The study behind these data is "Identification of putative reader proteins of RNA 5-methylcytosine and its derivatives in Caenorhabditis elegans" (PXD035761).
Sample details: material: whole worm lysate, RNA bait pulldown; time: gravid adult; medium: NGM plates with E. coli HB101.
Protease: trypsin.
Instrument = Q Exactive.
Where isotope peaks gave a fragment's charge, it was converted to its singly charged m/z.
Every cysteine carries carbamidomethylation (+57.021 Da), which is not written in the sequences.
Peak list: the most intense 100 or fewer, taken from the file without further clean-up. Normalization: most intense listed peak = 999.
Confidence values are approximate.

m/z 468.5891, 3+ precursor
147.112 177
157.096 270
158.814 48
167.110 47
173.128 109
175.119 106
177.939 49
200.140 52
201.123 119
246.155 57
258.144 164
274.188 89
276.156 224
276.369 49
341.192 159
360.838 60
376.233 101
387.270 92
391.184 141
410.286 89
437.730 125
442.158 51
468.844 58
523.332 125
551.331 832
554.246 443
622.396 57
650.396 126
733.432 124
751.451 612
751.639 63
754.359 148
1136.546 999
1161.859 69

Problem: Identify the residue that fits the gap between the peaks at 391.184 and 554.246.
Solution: Here the gap is 163.062, a match for tyrosine (Y) with its residue mass of 163.063.

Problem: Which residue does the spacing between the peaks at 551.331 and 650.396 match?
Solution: Gap: 99.065 | Match: valine (V) | Residue mass: 99.068

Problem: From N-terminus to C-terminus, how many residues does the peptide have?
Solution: A total of 12 residues.

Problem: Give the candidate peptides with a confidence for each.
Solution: [Acetyl]-AARPLVTVYDEK (confidence 0.99)

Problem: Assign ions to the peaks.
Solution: 147.112 [y1], 157.096 [a2], 173.128 [internal VT-CO], 201.123 [internal VT], 258.144 [y2-H2O], 276.156 [y2], 341.192 [b3], 376.233 [b7++], 391.184 [y3], 523.332 [a5], 551.331 [b5], 554.246 [y4], 650.396 [b6], 733.432 [b7-H2O], 751.451 [b7], 754.359 [y6]

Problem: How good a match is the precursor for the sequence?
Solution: m/z calculated: 468.5892. Resulting error: -0.1 ppm.

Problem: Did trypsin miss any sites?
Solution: No missed sites.